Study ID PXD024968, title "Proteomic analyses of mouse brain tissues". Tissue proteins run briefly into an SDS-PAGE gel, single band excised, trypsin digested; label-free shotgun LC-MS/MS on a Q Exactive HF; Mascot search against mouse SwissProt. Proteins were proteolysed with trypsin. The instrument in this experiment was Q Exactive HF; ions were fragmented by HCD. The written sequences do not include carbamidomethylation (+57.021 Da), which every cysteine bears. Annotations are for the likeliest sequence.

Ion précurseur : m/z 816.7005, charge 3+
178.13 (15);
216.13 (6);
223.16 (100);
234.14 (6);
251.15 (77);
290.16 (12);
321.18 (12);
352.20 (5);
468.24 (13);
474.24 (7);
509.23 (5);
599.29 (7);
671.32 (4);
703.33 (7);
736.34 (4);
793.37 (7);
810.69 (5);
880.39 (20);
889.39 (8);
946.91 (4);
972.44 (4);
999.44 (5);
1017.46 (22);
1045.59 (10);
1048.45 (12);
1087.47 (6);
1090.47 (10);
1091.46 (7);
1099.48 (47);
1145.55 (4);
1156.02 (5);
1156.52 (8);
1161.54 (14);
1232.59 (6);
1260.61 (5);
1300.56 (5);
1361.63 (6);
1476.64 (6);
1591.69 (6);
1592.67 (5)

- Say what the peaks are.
  m/z 234.14: y2
m/z 321.18: y3
m/z 468.24: y4
m/z 599.29: y5
m/z 736.34: y6
m/z 793.37: y7
m/z 880.39: y8
m/z 1017.46: y9
m/z 509.23: y9++
m/z 1145.55: y10
m/z 1232.59: y11
m/z 1361.63: y12
m/z 1476.64: y13
m/z 1591.69: y14
m/z 889.39: y16++
m/z 946.91: y17++
m/z 1099.48: y20++
m/z 1156.02: y21++
m/z 251.15: b2
m/z 352.20: b3
m/z 671.32: b6
m/z 972.44: b9
m/z 1087.47: b10
m/z 216.13: y2-H2O
m/z 999.44: y9-H2O
m/z 1090.47: y20-H2O++
m/z 223.16: a2
m/z 810.69: precursor-H2O+++
m/z 1156.52: y21++ M+1

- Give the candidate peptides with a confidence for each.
  HITGFDSVDDESKHSGHMFSSK
Certainty: 0.99
Alternatives: none found

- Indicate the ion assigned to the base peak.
  m/z 223.16 is assigned as a2, that is, the first 2 residues (HI), charge 1+, minus CO.

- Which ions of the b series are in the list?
  b2, b3, b6, b9 and b10.

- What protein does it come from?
  AMP deaminase 1 (Ampd1, Q3V1D3), residues 503 to 524.